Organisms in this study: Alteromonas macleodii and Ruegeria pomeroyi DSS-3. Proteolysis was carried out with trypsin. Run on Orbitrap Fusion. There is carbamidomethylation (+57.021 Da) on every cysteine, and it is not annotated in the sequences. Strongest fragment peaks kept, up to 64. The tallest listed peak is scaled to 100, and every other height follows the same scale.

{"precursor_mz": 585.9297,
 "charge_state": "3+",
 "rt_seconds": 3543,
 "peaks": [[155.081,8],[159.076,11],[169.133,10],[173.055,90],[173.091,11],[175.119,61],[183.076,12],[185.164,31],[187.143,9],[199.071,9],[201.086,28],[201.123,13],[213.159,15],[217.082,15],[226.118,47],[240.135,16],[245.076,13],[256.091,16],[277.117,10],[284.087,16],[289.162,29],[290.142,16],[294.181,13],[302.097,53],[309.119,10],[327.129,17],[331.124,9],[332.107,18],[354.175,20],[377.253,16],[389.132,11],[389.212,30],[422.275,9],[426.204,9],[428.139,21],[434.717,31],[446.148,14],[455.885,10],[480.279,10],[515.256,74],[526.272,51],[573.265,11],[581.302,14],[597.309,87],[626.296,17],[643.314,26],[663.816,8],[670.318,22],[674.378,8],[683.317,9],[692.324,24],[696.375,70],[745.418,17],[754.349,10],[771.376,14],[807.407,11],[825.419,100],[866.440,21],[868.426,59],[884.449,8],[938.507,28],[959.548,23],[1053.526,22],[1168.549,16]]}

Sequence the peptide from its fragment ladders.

Precursor neutral mass is 1754.767 Da (m/z 585.9297, charge state 3+).

y series, read from the C-terminus, beginning at water plus a proton (19.018):
y1 175.119: +156.101 = R
y2 290.142: +115.023 = D
y3 389.212: +99.070 = V
y4 526.272: +137.060 = H
y5 597.309: +71.037 = A
y6 696.375: +99.066 = V
y7 825.419: +129.044 = E
y8 938.507: +113.088 = L/I
y9 1053.526: +115.019 = D
y10 1168.549: +115.023 = D
Step from the last y ion to MH+: 587.23 = a gap of unknown composition

b series (read from the N-terminus; start 1.007, a proton):
b2 173.055: +172.048 = a gap consistent with D + G
b3 302.097: +129.042 = E

Between the cleavages of b 302.097 and y 1168.549, by the precursor mass: 286.14 = a gap of unknown composition

Combined: <172.048>E<286.14>DDLEVAHVDR. These steps give only the mass of each gap. L = Leu or Ile.

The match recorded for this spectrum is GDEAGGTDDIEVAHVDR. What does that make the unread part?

Gap 172.048 -> GD (172.048)
Gap 286.14 -> AGGT (286.128)
Its calculated mass is 1754.771 Da, and the precursor gives 1754.767.

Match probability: 99%
Peaks accounted for: 159.08: internal GT; 173.06: b2; 173.09: internal EA-CO; 175.12: y1; 183.08: internal EA-H2O; 199.07: internal TD-H2O; 201.09: internal EA; 217.08: internal TD; 245.08: internal DE; 284.09: b3-H2O; 290.14: y2; 302.10: b3; 331.12: internal GGTD; 332.11: internal TDD; 389.13: internal GTDD; 389.21: y3; 526.27: y4; 597.31: y5; 626.30: y11-H2O^2; 663.82: y12^2; 683.32: y13-H2O^2; 692.32: y13^2; 696.38: y6; 807.41: y7-H2O; 825.42: y7; 938.51: y8; 1053.53: y9; 1168.55: y10
Probably mixed in: EGFEKPPVPQQPENR, charge 3, m/z 584.63; its peaks: 289.16: y2; 515.26: y4; 643.31: y5; 771.38: y6; 868.43: y7; 884.45: b8